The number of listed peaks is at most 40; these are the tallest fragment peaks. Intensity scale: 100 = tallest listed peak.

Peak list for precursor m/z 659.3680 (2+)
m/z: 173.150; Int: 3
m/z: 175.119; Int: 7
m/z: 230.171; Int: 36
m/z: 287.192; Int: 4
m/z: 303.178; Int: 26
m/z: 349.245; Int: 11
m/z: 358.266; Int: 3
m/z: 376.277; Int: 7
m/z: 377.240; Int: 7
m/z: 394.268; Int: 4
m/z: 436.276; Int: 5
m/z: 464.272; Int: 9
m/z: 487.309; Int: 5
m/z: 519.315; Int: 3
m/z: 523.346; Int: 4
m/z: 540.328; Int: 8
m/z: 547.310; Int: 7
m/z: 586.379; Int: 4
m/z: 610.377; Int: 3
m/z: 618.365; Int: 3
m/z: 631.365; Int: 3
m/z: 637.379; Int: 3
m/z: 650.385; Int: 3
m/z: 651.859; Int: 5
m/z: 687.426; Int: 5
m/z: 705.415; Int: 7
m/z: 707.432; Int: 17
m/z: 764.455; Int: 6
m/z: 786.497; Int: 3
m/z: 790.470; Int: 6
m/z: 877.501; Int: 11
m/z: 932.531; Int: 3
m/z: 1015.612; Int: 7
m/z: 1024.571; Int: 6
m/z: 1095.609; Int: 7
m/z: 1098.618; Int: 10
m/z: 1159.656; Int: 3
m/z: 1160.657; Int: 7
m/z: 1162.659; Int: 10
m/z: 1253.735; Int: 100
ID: (tmt)-FSM(ox)PSFK(tmt)
Posterior probability: 0.99
Mods: a TMT 6/10/11-plex tag on the N-terminus, oxidation on M3 and a TMT 6/10/11-plex tag on K7
Chemical formula: C56[13C]8H98N10[15N]2O15S
Monoisotopic mass: 1316.7204 Da
Share of listed intensity explained: 33%
Bonds covered: 6 of 6
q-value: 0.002
Explained peaks: 230.17 -> cleaved tag, 707.43 -> y4, 349.25 -> a1, 877.50 -> y6-CH4SO, 464.27 -> b2, 376.28 -> y1, 547.31 -> b3-CH4SO, 377.24 -> b1, 790.47 -> y5-CH4SO, 436.28 -> a2, 523.35 -> y2, 358.27 -> y1-H2O, 610.38 -> y3

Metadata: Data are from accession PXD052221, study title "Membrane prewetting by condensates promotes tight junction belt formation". Taxonomy: Canis lupus familiaris. Experimental condition: strain: MDCK-II. The proteins underwent trypsin digestion. Data acquired on Orbitrap Fusion Lumos.